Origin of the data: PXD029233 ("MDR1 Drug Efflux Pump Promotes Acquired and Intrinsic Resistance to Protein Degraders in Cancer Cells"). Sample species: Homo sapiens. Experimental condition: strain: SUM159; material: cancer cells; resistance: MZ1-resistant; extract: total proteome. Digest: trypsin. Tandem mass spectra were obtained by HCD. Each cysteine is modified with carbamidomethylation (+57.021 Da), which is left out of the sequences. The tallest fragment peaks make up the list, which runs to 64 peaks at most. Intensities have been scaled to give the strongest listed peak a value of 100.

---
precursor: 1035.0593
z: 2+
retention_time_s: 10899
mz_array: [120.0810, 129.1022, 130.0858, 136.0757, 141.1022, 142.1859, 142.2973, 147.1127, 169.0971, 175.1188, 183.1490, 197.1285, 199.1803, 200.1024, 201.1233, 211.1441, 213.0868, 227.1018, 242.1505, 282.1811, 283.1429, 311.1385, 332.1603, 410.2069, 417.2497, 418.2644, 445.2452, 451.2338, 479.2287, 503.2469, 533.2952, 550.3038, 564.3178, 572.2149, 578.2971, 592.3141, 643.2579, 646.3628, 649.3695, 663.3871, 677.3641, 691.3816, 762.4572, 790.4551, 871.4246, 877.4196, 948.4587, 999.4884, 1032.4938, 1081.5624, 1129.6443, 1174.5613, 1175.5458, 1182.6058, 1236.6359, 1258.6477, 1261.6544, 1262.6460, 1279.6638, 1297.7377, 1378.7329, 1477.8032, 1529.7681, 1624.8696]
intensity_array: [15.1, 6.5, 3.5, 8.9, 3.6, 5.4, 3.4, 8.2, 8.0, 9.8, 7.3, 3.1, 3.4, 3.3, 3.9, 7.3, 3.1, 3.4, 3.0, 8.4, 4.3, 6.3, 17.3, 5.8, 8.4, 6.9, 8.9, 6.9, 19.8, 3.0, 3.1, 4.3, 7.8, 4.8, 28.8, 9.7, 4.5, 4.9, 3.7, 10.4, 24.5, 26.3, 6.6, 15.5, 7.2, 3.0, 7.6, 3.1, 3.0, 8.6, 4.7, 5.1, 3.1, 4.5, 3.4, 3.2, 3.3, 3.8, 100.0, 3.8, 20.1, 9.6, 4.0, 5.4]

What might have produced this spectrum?
LPAYFVVPTPLPEENVQR, firm, 99%

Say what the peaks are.
120.0810 -> Imm-F, 136.0757 -> Imm-Y, 141.1022 -> internal PA-CO, 169.0971 -> internal PA, 175.1188 -> y1, 183.1490 -> a2, 197.1285 -> internal VP, 211.1441 -> b2, 227.1018 -> internal PE, 282.1811 -> b3, 283.1429 -> internal YF-CO, 311.1385 -> internal YF, 332.1603 -> internal PAY, 410.2069 -> internal YFV, 417.2497 -> a4, 445.2452 -> b4, 479.2287 -> internal PAYF, 564.3178 -> a5, 578.2971 -> internal PAYFV, 592.3141 -> b5, 663.3871 -> a6, 677.3641 -> internal PAYFVV, 691.3816 -> b6, 762.4572 -> a7, 790.4551 -> b7, 871.4246 -> y7, 1081.5624 -> y9, 1182.6058 -> y10, 1261.6544 -> y11-H2O, 1262.6460 -> y11-NH3, 1279.6638 -> y11, 1378.7329 -> y12, 1477.8032 -> y13, 1624.8696 -> y14

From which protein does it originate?
Myotubularin-related protein 12 (MTMR12, Q9C0I1), residues 239 to 256.

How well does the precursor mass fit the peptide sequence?
Using the theoretical m/z of 1035.0569, one obtains an error of +2.3 ppm.

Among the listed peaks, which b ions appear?
b2, b3, b4, b5, b6 and b7.

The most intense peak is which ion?
For m/z 1279.6638, the assignment is y11: the last 11 residues (PTPLPEENVQR), charge 1+.